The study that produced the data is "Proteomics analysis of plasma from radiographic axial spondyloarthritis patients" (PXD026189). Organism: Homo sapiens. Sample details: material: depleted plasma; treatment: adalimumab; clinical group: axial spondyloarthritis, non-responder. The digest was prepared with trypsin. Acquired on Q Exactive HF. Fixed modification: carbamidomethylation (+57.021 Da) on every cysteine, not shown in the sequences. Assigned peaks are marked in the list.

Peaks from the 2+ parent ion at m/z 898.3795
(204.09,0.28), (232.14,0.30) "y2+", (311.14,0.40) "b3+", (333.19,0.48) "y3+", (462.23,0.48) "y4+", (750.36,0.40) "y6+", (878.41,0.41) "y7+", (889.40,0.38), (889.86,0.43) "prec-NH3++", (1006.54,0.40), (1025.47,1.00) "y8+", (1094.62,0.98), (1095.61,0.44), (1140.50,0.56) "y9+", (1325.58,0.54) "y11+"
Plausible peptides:
  [Gln->pyro-Glu]-QAQCGQDFQCKETGR - 99%
Formula: C71H110N24O27S2
Theoretical neutral mass: 1794.7414 Da
Error: +1.7 ppm
Explained intensity: 67%
From protein: Complement component C8 alpha chain (C8A, P07357)
Location: 93-107
Species: Homo sapiens
Precursor neutral mass: 1794.744 Da